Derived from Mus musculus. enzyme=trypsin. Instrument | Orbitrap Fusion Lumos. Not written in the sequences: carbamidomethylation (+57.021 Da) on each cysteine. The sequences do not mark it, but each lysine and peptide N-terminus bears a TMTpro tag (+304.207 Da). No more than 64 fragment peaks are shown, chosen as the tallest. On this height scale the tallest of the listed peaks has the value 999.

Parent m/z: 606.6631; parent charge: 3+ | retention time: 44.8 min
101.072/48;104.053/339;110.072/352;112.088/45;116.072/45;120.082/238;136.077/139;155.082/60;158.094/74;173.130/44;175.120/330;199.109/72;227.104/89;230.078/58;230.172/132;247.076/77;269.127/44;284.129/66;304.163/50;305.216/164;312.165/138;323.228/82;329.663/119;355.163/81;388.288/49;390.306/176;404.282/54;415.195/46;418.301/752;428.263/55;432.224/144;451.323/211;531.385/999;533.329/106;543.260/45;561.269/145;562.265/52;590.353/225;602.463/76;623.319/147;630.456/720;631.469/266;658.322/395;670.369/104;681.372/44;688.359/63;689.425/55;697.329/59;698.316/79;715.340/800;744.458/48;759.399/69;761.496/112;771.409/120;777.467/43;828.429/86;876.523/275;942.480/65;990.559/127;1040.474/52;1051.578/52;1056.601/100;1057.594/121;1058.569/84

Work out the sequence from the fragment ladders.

The neutral mass of the precursor (m/z 606.6631, 3+) is 1816.967 Da.

The y-ion series, read from the C-terminus, with a start of 19.018 (water plus a proton):
y1 175.120: +156.102 = R
y2 304.163: +129.043 = E
y3 432.224: +128.061 = Q
y4 561.269: +129.045 = E
y5 658.322: +97.053 = P
y6 715.340: +57.018 = G
y7 828.429: +113.089 = L/I
y8 942.480: +114.051 = N
Delta mass, final y ion to intact peptide (MH+): 875.49 = residues left unassigned

b ladder, read from the N-terminal end, beginning with a proton (1.007):
b1 418.301: +417.294 = L/I with the terminal +304.21
b2 531.385: +113.084 = L/I
b3 630.456: +99.071 = V
b4 761.496: +131.040 = M
b5 876.523: +115.027 = D
b6 990.559: +114.036 = N

Matched to LIVMDNLGPEQER, 1816.968 Da calc. Telling L from I takes more than these masses.

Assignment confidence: confident
Peak assignments: 531.385 -> b2 | 715.340 -> y6 | 418.301 -> b1 | 630.456 -> b3 | 658.322 -> y5 | 104.053 -> imm M | 175.120 -> y1 | 876.523 -> b5 | 390.306 -> a1 | 305.216 -> intact tag | 561.269 -> y4 | 432.224 -> y3 | 990.559 -> b6 | 329.663 -> y5++ | 761.496 -> b4 | 227.104 -> PE internal | 828.429 -> y7 | 355.163 -> PEQ internal | 698.316 -> y6-NH3 | 247.076 -> MD internal | 602.463 -> a3 | 158.094 -> y1-NH3 | 199.109 -> PE-CO internal | 942.480 -> y8 | 155.082 -> GP internal | 697.329 -> y6-H2O | 230.078 -> DN internal | 1040.474 -> y9-NH3 | 304.163 -> y2 | 101.072 -> imm Q | 415.195 -> y3-NH3 | 543.260 -> y4-H2O | 112.088 -> imm R-NH3